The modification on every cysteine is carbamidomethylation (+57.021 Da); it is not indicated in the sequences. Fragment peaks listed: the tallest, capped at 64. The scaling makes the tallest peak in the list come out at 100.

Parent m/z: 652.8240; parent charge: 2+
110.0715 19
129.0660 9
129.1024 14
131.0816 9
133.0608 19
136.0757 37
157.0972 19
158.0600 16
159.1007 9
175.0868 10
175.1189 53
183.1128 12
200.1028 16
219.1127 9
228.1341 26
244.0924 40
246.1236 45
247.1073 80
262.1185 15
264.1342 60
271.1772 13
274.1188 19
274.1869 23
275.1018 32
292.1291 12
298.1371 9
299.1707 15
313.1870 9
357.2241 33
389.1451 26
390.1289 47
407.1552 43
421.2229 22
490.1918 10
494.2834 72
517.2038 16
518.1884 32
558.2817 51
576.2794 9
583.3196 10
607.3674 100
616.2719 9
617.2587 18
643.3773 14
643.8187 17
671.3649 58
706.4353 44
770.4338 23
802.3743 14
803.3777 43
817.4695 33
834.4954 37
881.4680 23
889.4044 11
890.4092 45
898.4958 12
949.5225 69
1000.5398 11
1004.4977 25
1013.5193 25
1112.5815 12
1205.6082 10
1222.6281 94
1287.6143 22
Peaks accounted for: 175.1189 -> y1, 274.1869 -> y2, 421.2229 -> y3, 558.2817 -> y4, 671.3649 -> y5, 770.4338 -> y6, 898.4958 -> y7, 1013.5193 -> y8, 292.1291 -> b2, 407.1552 -> b3, 357.2241 -> y3-CH4SO, 494.2834 -> y4-CH4SO, 607.3674 -> y5-CH4SO, 706.4353 -> y6-CH4SO, 834.4954 -> y7-CH4SO, 881.4680 -> y7-NH3, 949.5225 -> y8-CH4SO, 1112.5815 -> y9-CH4SO, 274.1188 -> b2-H2O, 275.1018 -> b2-NH3, 389.1451 -> b3-H2O, 390.1289 -> b3-NH3, 517.2038 -> b4-H2O, 518.1884 -> b4-NH3, 616.2719 -> b5-H2O, 617.2587 -> b5-NH3, 264.1342 -> a2, 643.8187 -> parent-H2O(2+), 110.0715 -> imm H, 136.0757 -> imm Y
Candidate: QYDQVLHM[+15.9949]VR
Estimated probability: 0.99
PTMs: oxidation on M8 | Molecular formula: C56H89N17O17S | Theoretical neutral mass: 1303.6343 Da | Precursor mass error: -0.7 ppm | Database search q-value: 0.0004 | Measured neutral mass: 1303.633 Da | Order not fixed by the main ion series: Q1-Y2

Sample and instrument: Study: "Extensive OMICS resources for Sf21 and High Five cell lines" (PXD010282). Species listed for the study: Spodoptera frugiperda and Trichoplusia ni. Sample details: strain: Sf21; material: cells; extract: tryptic peptides, high pH reversed-phase prefractionated; method: MaxQuant Andromeda peak list, HCD FTMS. Digested with trypsin. Charge deconvolution was applied to those fragments whose charge was readable.